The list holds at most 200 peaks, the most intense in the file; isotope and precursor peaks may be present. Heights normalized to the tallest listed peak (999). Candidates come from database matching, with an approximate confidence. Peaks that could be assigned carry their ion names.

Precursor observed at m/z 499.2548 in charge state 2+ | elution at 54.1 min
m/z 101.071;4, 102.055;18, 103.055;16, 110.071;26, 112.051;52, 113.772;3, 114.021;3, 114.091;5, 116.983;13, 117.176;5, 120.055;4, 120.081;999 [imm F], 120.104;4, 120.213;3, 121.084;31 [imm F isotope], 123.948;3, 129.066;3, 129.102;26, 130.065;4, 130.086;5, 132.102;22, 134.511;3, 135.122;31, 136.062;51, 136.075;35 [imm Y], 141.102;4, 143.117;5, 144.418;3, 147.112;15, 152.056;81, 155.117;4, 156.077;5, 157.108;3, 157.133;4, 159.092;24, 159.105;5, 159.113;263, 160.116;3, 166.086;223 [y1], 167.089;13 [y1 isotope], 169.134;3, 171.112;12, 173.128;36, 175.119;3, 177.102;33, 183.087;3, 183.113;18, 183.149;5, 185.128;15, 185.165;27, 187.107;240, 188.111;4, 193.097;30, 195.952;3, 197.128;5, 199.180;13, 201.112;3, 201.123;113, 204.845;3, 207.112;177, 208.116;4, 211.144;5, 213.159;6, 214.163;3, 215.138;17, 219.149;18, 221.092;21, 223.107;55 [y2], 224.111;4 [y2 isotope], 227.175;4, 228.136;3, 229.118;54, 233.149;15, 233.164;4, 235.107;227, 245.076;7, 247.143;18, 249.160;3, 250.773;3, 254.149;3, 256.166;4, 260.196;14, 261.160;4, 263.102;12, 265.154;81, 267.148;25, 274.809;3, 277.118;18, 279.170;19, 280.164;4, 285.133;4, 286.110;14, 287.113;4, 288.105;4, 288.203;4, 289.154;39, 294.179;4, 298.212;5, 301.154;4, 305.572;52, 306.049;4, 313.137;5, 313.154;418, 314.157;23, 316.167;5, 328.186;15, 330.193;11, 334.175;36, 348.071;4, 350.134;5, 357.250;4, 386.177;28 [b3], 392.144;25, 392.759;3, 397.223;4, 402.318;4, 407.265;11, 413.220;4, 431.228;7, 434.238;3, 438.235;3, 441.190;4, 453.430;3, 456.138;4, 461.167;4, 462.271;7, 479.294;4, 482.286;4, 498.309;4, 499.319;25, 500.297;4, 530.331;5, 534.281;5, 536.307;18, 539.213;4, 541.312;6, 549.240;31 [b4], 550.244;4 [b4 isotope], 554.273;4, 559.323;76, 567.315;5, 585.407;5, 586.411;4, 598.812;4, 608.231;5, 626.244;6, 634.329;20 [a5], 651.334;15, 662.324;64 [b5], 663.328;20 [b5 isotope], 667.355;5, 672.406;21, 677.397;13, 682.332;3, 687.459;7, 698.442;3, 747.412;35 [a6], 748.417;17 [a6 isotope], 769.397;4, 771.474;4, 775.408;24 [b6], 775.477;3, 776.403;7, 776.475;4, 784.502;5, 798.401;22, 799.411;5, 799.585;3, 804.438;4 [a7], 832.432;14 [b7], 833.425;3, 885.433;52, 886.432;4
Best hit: RNDYLLGF (confidence 0.50); or none of these (confidence 0.50)

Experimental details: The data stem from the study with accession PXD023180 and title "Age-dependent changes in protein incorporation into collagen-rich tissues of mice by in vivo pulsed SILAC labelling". Biological source: Mus musculus. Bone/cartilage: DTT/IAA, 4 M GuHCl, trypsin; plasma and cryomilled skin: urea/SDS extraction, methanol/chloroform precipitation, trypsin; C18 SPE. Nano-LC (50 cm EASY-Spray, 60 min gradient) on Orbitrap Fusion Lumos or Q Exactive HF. Recorded for this sample: treatment: pulsed SILAC heavy lysine diet. Enzyme used for proteolysis: trypsin. Fragmentation by HCD.